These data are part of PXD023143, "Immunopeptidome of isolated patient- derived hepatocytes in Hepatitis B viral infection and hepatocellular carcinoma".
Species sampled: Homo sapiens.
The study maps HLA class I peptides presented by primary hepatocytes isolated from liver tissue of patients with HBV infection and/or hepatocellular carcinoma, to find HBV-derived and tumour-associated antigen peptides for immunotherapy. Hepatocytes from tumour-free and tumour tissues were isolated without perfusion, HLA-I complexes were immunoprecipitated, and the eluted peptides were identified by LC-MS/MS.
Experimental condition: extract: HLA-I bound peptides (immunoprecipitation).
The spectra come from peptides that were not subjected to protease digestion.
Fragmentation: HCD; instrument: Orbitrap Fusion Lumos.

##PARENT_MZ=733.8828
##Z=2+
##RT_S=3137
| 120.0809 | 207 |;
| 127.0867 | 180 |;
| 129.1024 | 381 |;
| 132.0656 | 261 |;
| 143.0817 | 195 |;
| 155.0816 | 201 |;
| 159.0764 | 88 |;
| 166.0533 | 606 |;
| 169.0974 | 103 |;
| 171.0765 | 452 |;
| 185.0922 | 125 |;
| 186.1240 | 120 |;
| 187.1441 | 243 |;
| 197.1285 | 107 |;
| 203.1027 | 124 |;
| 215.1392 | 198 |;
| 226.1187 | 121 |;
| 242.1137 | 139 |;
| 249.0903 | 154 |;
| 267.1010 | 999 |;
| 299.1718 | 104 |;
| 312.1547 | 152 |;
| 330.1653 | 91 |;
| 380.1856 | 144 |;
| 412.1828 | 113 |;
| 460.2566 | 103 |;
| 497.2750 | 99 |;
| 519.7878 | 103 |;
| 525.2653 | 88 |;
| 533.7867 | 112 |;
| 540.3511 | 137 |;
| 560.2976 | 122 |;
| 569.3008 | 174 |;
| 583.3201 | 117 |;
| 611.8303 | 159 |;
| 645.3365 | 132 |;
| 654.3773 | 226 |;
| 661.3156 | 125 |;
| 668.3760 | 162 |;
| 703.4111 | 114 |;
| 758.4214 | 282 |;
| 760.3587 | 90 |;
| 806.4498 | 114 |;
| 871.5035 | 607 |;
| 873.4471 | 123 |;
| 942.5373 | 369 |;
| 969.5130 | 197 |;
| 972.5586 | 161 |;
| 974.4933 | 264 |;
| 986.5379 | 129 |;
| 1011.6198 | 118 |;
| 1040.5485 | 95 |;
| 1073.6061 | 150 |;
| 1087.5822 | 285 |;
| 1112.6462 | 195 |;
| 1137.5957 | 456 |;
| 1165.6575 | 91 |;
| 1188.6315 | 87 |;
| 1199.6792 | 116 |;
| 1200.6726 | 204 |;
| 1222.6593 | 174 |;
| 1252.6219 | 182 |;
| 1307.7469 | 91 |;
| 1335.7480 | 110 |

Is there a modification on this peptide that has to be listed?
Yes. On the peptide: oxidation on M13.

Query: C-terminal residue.
M = methionine.

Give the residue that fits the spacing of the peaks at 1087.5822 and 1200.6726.
The distance between the peaks is 113.0904, which fits the residue mass of leucine or isoleucine (L/I), 113.0841.

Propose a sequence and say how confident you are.
ITDPAYKGQILTM[Oxidation]
Match confidence: 0.99

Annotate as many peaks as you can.
166.05 y1 | 267.10 y2 | 380.19 y3 | 806.45 y7 | 969.51 y8 | 1040.55 y9 | 1137.60 y10 | 569.30 y10^2 | 1252.62 y11 | 215.14 b2 | 330.17 b3 | 661.32 b6 | 974.49 b9 | 1087.58 b10 | 1200.67 b11 | 203.10 y2-CH4SO | 249.09 y2-H2O | 1073.61 y10-CH4SO | 560.30 y10-H2O^2 | 1188.63 y11-CH4SO | 197.13 b2-H2O | 312.15 b3-H2O | 187.14 a2 | 169.10 int. PA | 186.12 int. KG | 299.17 int. GQI | 460.26 int. PAYK | 645.34 int. PAYKGQ

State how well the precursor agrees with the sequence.
The error is +1.6 ppm, given a calculated m/z of 733.8816.

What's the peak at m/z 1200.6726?
m/z 1200.6726 is assigned as b11, that is, the first 11 residues (ITDPAYKGQIL), charge 1+.

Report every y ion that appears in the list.
y1, y2, y3, y7, y8, y9, y10 and y11.

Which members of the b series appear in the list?
b2, b3, b6, b9, b10 and b11.